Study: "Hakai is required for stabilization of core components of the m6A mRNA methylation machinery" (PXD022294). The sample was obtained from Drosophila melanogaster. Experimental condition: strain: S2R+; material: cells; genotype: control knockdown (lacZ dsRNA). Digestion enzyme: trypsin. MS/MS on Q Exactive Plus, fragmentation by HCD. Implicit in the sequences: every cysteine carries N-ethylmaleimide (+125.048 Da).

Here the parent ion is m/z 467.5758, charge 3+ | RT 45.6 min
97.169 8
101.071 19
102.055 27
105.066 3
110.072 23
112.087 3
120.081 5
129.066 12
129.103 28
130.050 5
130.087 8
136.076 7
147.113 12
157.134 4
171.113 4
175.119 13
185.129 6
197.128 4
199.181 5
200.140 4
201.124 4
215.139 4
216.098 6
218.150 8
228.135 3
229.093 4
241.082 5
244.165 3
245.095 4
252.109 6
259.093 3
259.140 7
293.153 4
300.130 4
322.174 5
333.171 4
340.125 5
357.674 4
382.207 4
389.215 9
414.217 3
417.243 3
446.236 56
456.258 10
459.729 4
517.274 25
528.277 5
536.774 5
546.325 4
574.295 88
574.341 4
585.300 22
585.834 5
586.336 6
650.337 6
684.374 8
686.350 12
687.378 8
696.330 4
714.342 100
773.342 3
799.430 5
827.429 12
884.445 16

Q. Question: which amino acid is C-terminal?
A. Lysine (K)

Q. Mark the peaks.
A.
mz,ion
101.07,int(GA-CO)
102.06,imm E
112.09,imm R-NH3
129.07,int(GA)
129.10,y1-H2O+
130.09,y1-NH3+
147.11,y1+
171.11,int(LG)
200.14,y2-H2O+
201.12,y2-NH3+
218.15,y2+
229.09,int(GGN)
241.08,int(EE-H2O)
259.09,int(EE)
259.14,y6++
293.15,b5++
300.13,int(AGGN)
357.67,b6++
389.22,y4+
414.22,b7++
446.24,y5+
456.26,b4+
517.27,y6+
574.30,y7+
585.30,b5+
686.35,a6+
687.38,y8+
696.33,b6-H2O+
714.34,b6+
799.43,a7+
827.43,b7+
884.45,b8+

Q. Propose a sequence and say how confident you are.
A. ARVEEELGAGGNAK (99%)

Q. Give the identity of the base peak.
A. Peak m/z 714.342 -> b6+: the first 6 residues (ARVEEE), charge 1+.

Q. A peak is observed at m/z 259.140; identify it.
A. m/z 259.140 = y6++; the last 6 residues (AGGNAK), charge 2+.

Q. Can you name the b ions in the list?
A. b4, b5, b6, b7 and b8.